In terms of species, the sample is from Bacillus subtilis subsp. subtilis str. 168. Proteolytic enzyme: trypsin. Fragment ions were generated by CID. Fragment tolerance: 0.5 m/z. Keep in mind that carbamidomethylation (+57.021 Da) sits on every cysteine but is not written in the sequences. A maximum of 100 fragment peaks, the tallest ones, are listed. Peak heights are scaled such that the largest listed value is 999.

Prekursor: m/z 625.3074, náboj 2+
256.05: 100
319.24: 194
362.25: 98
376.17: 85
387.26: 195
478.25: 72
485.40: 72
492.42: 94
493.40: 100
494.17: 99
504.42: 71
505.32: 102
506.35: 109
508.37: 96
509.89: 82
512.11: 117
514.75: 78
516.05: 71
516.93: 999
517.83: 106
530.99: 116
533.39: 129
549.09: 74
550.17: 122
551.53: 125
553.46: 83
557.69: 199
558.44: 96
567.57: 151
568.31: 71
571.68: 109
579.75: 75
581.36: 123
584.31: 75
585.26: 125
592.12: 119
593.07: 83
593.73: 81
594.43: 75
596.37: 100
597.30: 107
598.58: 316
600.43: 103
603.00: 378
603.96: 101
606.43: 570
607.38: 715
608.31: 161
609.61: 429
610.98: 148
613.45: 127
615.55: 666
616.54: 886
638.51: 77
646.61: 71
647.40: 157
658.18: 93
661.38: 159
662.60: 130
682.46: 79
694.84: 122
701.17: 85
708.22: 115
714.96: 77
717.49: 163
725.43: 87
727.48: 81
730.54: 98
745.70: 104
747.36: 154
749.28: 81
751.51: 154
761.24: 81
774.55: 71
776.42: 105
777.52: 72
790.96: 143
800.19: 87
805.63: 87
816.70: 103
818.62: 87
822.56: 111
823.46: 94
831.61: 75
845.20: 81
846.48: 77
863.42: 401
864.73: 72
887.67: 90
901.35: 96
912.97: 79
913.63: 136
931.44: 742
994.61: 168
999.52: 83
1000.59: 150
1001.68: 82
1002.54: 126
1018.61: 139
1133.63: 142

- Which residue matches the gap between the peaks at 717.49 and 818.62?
  The residue mass of threonine (T) is 101.05, which matches the gap of 101.13.

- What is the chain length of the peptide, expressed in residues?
  12 amino acid residues.

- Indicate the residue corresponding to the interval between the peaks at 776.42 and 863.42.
  The spacing comes out at 87.00. That corresponds to serine (S), residue mass 87.03.

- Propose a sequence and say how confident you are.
  1) AAIMSENTISNV, 99%

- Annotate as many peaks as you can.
  precursor-H2O^2	616.54
b(9)	931.44
y(8)	863.42
b(4)	387.26
y(3)	319.24
y(9)	994.61
b(7)	717.49
y(6)	647.40
b(10)-H2O	1000.59
b(10)	1018.61
y(5)	533.39
b(6)-H2O	585.26
y(7)	776.42
b(3)	256.05
b(8)	818.62
b(10)-H2O iso1	1001.68
y(8)-NH3	846.48

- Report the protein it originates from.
  3-isopropylmalate dehydrogenase (leuB, P05645), residues 354 to 365.